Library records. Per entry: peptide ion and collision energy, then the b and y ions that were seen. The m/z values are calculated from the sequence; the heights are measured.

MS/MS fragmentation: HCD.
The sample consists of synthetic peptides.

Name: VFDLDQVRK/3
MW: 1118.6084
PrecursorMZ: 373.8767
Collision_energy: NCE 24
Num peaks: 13
147.1128 3 y_1
247.1441 4 b_2
265.6741 3 y_4^2+
303.2139 6 y_2
323.1876 5 y_5^2+
379.7296 32 y_6^2+
402.2823 5 y_3
437.2431 63 y_7^2+
510.7773 100 y_8^2+
530.3409 14 y_4
645.3679 29 y_5
758.4519 17 y_6
873.4789 9 y_7

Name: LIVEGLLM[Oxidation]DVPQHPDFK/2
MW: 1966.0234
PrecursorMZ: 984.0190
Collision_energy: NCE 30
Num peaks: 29
147.1128 7 y_1
227.1754 54 b_2
294.1812 35 y_2
326.2438 15 b_3
409.2082 10 y_3
455.2864 4 b_4
506.2609 77 y_4
512.3079 23 b_5
615.2846 2 y_10^2+
625.3920 17 b_6
643.3198 22 y_5
728.3687 2 y_12^2+
738.4760 5 b_7
756.8794 2 y_13^2+
771.3784 2 y_6
821.4007 4 y_14^2+
868.4312 100 y_7
870.9349 6 y_15^2+
885.5114 2 b_8
967.4996 21 y_8
1000.5383 9 b_9
1082.5265 15 y_9
1099.6068 5 b_10
1229.5619 17 y_10
1342.6460 12 y_11
1455.7301 2 y_12
1461.7770 2 b_13
1512.7516 7 y_13
1641.7941 4 y_14

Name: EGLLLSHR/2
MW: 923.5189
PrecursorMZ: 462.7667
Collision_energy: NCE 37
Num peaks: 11
175.1190 49 y_1
187.0713 41 b_2
256.6506 5 y_4^2+
300.1554 21 b_3
312.1779 15 y_2
313.1927 5 y_5^2+
399.2099 88 y_3
512.2939 100 y_4
625.3780 67 y_5
738.4621 5 y_6
795.4835 9 y_7

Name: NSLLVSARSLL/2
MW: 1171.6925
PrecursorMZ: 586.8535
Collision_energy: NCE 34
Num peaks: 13
132.1019 4 y_1
202.0822 49 b_2
245.1860 1 y_2
315.1663 100 b_3
428.2504 14 b_4
488.3191 5 y_4
527.3188 3 b_5
559.3562 11 y_5
614.3508 5 b_6
646.3882 64 y_6
745.4567 77 y_7
858.5407 40 y_8
971.6248 5 y_9

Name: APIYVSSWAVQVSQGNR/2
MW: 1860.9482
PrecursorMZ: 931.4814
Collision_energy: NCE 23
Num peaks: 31
169.0972 11 b_2
175.1190 9 y_1
282.1812 21 b_3
289.1619 5 y_2
346.1833 26 y_3
445.2445 37 b_4
474.2419 28 y_4
544.3130 70 b_5
561.2739 93 y_5
631.3450 21 b_6
660.3423 47 y_6
709.3628 1 y_13^2+
718.3770 17 b_7
788.4009 91 y_7
790.8944 14 y_14^2+
847.4365 5 y_15^2+
887.4694 80 y_8
895.9628 11 y_16^2+
904.4564 32 b_8
958.5065 100 y_9
975.4935 33 b_9
1074.5619 42 b_10
1144.5858 45 y_10
1202.6205 19 b_11
1231.6178 39 y_11
1301.6888 36 b_12
1318.6498 100 y_12
1388.7208 7 b_13
1417.7183 31 y_13
1516.7794 4 b_14
1580.7816 14 y_14

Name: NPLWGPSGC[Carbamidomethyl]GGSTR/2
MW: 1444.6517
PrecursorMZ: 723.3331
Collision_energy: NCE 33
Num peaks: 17
175.1190 3 y_1
212.1030 21 b_2
325.1870 41 b_3
439.6929 7 y_9^2+
468.2036 3 y_10^2+
477.2416 4 y_5
511.2664 5 b_4
561.2433 4 y_11^2+
568.2878 4 b_5
637.2722 3 y_6
666.3117 4 y_13^2+
694.2937 6 y_7
781.3257 4 y_8
878.3785 37 y_9
935.4000 100 y_10
1121.4792 57 y_11
1234.5634 7 y_12

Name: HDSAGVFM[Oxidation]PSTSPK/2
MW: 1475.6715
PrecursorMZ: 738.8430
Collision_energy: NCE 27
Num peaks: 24
147.1128 3 y_1
244.1656 36 y_2
253.0931 100 b_2
331.1976 11 y_3
340.1252 17 b_3
411.1623 20 b_4
431.1816 2 b_8^2+
432.2453 4 y_4
468.1837 6 b_5
567.2521 28 b_6
616.3301 37 y_6
670.3135 2 y_13^2+
714.3206 14 b_7
763.3655 10 y_7
861.3560 20 b_8
910.4339 29 y_8
1009.5023 7 y_9
1045.4408 3 b_10
1066.5238 23 y_10
1137.5609 13 y_11
1146.4884 3 b_11
1224.5929 60 y_12
1233.5205 13 b_12
1339.6199 33 y_13

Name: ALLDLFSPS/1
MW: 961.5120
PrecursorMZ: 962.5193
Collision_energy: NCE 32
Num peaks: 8
185.1284 30 b_2
203.1026 48 y_2
290.1347 23 y_3
298.2125 15 b_3
413.2395 100 b_4
526.3235 24 b_5
673.3920 11 b_6
760.4240 8 b_7

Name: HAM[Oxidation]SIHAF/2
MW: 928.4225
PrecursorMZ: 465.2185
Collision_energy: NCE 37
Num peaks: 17
166.0863 59 y_1
209.1033 100 b_2
237.1234 18 y_2
278.6310 2 b_5^2+
287.6528 2 y_5^2+
347.1605 47 b_6^2+
356.1387 12 b_3
361.1705 12 y_6^2+
374.1823 42 y_3
382.6790 5 b_7^2+
443.1707 36 b_4
487.2664 4 y_4
556.2548 65 b_5
574.2984 5 y_5
693.3137 5 b_6
721.3338 4 y_6
792.3709 4 y_7

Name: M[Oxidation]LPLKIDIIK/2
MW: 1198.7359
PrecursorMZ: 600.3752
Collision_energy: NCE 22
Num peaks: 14
147.1128 26 y_1
260.1969 11 y_2
261.1267 53 b_2
373.2809 21 y_3
470.3155 69 y_8^2+
471.2636 4 b_4
488.3079 3 y_4
526.8575 3 y_9^2+
712.4426 2 b_6
729.4869 5 y_6
827.4695 18 b_7
842.5710 2 y_7
939.6237 100 y_8
1053.6377 21 b_9